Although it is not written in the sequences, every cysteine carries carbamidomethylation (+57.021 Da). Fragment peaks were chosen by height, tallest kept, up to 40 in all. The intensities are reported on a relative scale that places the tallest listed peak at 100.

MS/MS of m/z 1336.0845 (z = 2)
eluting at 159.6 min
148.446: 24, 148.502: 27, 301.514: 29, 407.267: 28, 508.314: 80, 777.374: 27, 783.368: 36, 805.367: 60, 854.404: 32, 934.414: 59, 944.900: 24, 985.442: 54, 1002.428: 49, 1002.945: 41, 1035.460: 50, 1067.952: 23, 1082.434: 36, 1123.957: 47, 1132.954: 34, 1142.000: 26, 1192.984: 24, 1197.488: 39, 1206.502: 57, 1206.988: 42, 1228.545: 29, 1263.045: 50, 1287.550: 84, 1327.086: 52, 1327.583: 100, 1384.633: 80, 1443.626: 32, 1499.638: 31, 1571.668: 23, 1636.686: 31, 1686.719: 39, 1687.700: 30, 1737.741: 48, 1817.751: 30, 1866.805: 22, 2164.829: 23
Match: LFEFMHETHDGVQDMACDTFIK, probability 99%
Mods: only the fixed ones
Calculated monoisotopic mass: 2670.1553 Da
Precursor mass error: -0.3 ppm
Matched intensity: 84%
Bond coverage: 17 of 21
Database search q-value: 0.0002
Stretches of unproven order: L1-F4, C17-D18
Fragment assignments:
- y3+, 407.267
- y4+, 508.314
- a6+, 777.374
- y6+, 783.368
- b6+, 805.367
- y7+, 854.404
- b7+, 934.414
- b16++, 944.900
- y8+, 985.442
- y17++, 1002.428
- b8+, 1035.460
- y18++, 1067.952
- b18++, 1082.434
- b19-H2O++, 1123.957
- b19++, 1132.954
- b20-H2O++, 1197.488
- b20++, 1206.502
- y10+, 1228.545
- b21++, 1263.045
- b10+, 1287.550
- prec-H2O++, 1327.086
- y11+, 1327.583
- y12+, 1384.633
- b12+, 1443.626
- y13+, 1499.638
- b13+, 1571.668
- y14+, 1636.686
- b14+, 1686.719
- y15+, 1737.741
- b15+, 1817.751
- y16+, 1866.805

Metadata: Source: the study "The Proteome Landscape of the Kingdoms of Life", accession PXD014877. Conditions of this sample: organism: Gallus gallus; fraction: high-pH fraction 7. Proteins were cut into peptides with trypsin. Acquisition details: instrument Q Exactive, fragmentation HCD.